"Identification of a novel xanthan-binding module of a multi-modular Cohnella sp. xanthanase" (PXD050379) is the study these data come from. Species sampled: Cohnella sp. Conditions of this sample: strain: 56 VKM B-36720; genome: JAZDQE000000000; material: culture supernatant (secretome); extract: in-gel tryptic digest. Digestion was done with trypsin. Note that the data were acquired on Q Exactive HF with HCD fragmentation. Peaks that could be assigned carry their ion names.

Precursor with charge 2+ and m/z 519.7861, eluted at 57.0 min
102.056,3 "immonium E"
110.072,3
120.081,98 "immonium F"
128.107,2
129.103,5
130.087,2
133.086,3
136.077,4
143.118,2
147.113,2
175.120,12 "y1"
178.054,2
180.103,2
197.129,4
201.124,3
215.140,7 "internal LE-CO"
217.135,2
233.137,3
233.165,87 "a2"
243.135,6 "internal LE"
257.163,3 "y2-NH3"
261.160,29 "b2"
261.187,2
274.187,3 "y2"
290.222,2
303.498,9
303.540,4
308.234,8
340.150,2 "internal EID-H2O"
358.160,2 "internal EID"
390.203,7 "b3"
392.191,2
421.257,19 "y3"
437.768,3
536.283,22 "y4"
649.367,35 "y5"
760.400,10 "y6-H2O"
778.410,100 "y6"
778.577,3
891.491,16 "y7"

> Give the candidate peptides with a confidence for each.
FLEIDFVR
Chance of being right: 99%

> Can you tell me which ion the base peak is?
mz=778.410; ion=y6; description=the last 6 residues (EIDFVR), charge 1+